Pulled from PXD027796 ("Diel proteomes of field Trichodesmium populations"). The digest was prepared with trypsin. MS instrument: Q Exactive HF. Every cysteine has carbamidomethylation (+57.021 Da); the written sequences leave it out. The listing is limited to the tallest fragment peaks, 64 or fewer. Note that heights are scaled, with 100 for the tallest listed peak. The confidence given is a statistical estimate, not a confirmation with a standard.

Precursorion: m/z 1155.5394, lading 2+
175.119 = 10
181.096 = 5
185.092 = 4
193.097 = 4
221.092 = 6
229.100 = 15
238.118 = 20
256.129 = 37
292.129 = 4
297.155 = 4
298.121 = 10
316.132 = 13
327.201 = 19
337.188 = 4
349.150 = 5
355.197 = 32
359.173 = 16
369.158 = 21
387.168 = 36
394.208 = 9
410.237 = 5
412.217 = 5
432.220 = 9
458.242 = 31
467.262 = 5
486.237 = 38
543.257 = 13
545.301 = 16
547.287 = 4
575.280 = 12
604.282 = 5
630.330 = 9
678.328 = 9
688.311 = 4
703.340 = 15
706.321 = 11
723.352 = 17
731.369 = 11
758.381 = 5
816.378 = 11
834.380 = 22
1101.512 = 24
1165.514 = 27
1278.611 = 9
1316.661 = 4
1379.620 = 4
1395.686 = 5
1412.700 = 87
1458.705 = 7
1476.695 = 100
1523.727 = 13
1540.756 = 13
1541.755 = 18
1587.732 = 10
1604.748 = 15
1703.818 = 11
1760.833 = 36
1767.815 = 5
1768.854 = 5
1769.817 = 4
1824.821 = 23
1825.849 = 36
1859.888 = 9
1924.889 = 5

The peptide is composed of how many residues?
Length: 21 residues.

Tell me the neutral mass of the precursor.
2309.064 Da, obtained as 2 × (m/z − 1.00728).

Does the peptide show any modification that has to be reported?
Yes (oxidation on M15).

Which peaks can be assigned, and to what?
y(1) 175.119, int(PS) 185.092, int(GY-28) 193.097, int(GY) 221.092, b(2) 229.100, int(PSA-18) 238.118, int(PSA) 256.129, int(YQ) 292.129, b(3)-18 298.121, b(3) 316.132, int(GYQ) 349.150, int(PSAV) 355.197, a(4) 359.173, b(4)-18 369.158, b(4) 387.168, int(PSAVG) 412.217, y(3) 432.220, a(5) 458.242, b(5) 486.237, b(6) 543.257, y(4) 545.301, int(PSAVGY) 575.280, a(7) 678.328, b(7)-18 688.311, b(7) 706.321, y(6) 731.369, b(8)-18 816.378, b(8) 834.380, y(10)-64 1101.512, y(10) 1165.514, y(11) 1278.611, y(13)-64 1412.700, y(13) 1476.695, y(14)-64 1540.756, y(14)-64 13C 1541.755, y(14)-17 1587.732, y(14) 1604.748, y(15)-64 1703.818, y(16)-64 1760.833, y(15) 1767.815, y(16) 1824.821

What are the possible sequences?
MPSAVGYQPTLGTEM[Oxidation]GELQER - 99%

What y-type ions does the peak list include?
y1, y3, y4, y6, y10, y11, y13, y14, y15 and y16.

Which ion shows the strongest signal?
That peak, m/z 1476.695, is y(13): the last 13 residues (PTLGTEMGELQER), charge 1+.

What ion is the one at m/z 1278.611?
The peak at m/z 1278.611 comes from y(11), that is, the last 11 residues (LGTEMGELQER), charge 1+.